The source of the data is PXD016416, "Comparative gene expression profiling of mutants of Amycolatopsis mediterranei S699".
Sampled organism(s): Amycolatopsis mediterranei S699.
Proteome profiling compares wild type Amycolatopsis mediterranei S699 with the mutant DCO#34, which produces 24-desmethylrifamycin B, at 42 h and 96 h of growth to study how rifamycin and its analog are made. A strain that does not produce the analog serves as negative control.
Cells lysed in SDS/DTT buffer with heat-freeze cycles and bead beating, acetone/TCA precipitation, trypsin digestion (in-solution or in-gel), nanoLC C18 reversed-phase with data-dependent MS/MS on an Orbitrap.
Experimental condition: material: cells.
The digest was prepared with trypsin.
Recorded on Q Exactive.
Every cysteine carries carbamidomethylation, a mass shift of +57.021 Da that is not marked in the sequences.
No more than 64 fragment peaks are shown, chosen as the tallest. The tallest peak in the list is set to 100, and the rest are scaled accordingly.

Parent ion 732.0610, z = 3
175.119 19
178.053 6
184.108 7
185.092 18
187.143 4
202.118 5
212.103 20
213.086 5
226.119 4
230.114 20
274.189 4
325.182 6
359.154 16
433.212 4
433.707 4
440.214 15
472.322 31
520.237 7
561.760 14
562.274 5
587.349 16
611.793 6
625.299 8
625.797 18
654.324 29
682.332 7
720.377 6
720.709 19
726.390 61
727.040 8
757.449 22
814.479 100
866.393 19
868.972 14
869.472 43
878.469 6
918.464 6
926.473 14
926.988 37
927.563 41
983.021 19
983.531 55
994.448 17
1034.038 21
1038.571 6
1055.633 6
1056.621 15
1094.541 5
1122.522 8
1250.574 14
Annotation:
m/z 175.12: y1
m/z 202.12: a2
m/z 212.10: b2-H2O
m/z 213.09: b2-NH3
m/z 230.11: b2
m/z 274.19: y2
m/z 325.18: b3-H2O
m/z 433.21: b8-H2O++
m/z 433.71: b8-NH3++
m/z 440.21: b4-H2O
m/z 472.32: y4
m/z 561.76: b10-NH3++
m/z 587.35: y5
m/z 625.30: b11-H2O++
m/z 625.80: b11-NH3++
m/z 654.32: b6-NH3
m/z 682.33: b12-NH3++
m/z 726.39: parent-NH3+++
m/z 757.45: y7
m/z 814.48: y8
m/z 866.39: b8-NH3
m/z 868.97: y16++
m/z 926.47: y17++
m/z 927.56: y9
m/z 983.02: y18++
m/z 994.45: b9-NH3
m/z 1055.63: y10
m/z 1122.52: b10-NH3
m/z 1250.57: b11-NH3
Peptide candidates:
- QTLDGRPDQQQLGGLDVVVR | 0.99
Modified residues: none
Elemental formula: C92H156N30O32
Calculated monoisotopic mass: 2193.1502 Da
Error: +5.0 ppm
Share of listed intensity explained: 65%
Protein: Pyridoxal 5'-phosphate synthase subunit PdxT (pdxT, A0A9R0P0C1)
Position in protein: 91-110
Organism: Amycolatopsis mediterranei
Precursor neutral mass: 2193.161 Da